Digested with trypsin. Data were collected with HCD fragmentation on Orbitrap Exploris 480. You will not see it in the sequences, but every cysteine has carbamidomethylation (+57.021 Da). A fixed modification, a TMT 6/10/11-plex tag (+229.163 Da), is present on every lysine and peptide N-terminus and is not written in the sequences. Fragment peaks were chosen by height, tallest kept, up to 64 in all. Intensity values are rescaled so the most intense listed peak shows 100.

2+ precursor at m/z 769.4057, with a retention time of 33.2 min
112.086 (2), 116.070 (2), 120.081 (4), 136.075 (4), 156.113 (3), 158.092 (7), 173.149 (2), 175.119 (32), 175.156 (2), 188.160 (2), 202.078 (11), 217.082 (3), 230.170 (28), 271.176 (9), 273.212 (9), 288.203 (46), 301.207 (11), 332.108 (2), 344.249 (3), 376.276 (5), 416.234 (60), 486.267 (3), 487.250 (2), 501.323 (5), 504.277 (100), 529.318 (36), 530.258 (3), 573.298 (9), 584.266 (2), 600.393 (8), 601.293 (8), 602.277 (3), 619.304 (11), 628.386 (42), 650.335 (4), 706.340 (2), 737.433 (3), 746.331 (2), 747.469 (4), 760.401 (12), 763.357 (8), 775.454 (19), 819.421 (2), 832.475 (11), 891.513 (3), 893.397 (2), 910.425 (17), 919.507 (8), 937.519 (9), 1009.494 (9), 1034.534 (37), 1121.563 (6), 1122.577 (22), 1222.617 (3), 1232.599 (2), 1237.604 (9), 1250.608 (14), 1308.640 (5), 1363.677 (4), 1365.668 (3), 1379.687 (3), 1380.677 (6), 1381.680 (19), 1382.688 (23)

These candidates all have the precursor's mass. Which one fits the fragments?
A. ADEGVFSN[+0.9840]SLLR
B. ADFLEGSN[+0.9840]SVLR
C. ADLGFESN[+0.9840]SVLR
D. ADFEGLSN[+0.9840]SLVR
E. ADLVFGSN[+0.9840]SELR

Option E. How many b and y ions match? 9 for A, 9 for B, 11 for C, 7 for D and 20 for E.

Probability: 99%
What each peak is: 112.086 is imm(R-NH3), 120.081 is imm(F), 158.092 is y1-NH3, 175.119 is y1, 217.082 is SE internal, 230.170 is tag ion, 271.176 is y2-NH3, 273.212 is a1, 288.203 is y2, 301.207 is b1, 332.108 is N[+0.9840]SE internal, 416.234 is b2, 486.267 is y4-H2O, 487.250 is y4-NH3, 501.323 is a3, 504.277 is y4, 529.318 is b3, 600.393 is a4, 601.293 is y5-H2O, 602.277 is y5-NH3, 619.304 is y5, 628.386 is b4, 706.340 is y6, 746.331 is y7-NH3, 760.401 is prec-H2O++, 763.357 is y7, 775.454 is b5, 832.475 is b6, 891.513 is a7, 893.397 is y8-NH3, 910.425 is y8, 919.507 is b7, 1009.494 is y9, 1034.534 is b8, 1121.563 is b9, 1122.577 is y10, 1222.617 is a10, 1232.599 is b10-H2O, 1237.604 is y11, 1250.608 is b10